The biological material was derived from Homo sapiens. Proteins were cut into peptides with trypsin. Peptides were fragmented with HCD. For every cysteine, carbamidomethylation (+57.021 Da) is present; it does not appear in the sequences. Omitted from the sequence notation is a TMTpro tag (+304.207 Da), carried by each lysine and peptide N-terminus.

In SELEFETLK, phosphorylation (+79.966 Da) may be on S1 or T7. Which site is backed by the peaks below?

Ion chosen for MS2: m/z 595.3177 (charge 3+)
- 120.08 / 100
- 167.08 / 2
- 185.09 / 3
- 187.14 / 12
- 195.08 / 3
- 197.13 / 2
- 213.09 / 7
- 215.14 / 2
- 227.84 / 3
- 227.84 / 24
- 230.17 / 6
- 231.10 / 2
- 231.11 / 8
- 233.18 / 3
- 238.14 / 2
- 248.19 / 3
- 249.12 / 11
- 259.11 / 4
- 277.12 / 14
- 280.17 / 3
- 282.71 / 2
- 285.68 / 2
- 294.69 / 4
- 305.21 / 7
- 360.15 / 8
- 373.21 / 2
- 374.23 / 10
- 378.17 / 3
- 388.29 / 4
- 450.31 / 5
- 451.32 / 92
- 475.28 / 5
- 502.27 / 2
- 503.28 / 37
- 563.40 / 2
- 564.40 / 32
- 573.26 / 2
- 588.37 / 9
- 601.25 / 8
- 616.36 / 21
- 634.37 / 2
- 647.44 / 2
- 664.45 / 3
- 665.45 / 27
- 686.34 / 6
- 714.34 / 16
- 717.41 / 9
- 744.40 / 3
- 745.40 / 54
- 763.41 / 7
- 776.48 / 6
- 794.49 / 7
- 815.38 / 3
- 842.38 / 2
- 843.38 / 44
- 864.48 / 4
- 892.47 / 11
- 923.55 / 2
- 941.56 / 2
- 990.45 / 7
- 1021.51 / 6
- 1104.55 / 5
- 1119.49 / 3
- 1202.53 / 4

Evidence: y3 at 665.45, b3 at 714.34 and b4 at 843.38. Fits S1. Does not fit T7. It is on S1, making the peptide S[+79.9663]ELEFETLK.

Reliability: 99%
Interpreted peaks:
| m/z | ion |
|---|---|
| 120.08 | Imm-F |
| 187.14 | TL-CO internal |
| 197.13 | TL-H2O internal |
| 213.09 | ET-H2O internal |
| 215.14 | TL internal |
| 231.10 | ET internal |
| 249.12 | EF-CO internal |
| 259.11 | EF-H2O internal |
| 277.12 | EF internal |
| 282.71 | y2++ |
| 305.21 | tag ion |
| 360.15 | FET-H2O internal |
| 378.17 | FET internal |
| 451.32 | y1 |
| 503.28 | b2-H3PO4 |
| 564.40 | y2 |
| 573.26 | a2 |
| 601.25 | b2 |
| 616.36 | b3-H3PO4 |
| 647.44 | y3-H2O |
| 665.45 | y3 |
| 686.34 | a3 |
| 714.34 | b3 |
| 745.40 | b4-H3PO4 |
| 776.48 | y4-H2O |
| 794.49 | y4 |
| 815.38 | a4 |
| 843.38 | b4 |
| 892.47 | b5-H3PO4 |
| 923.55 | y5-H2O |
| 941.56 | y5 |
| 990.45 | b5 |
| 1021.51 | b6-H3PO4 |
| 1119.49 | b6 |
| 1202.53 | b7-H2O |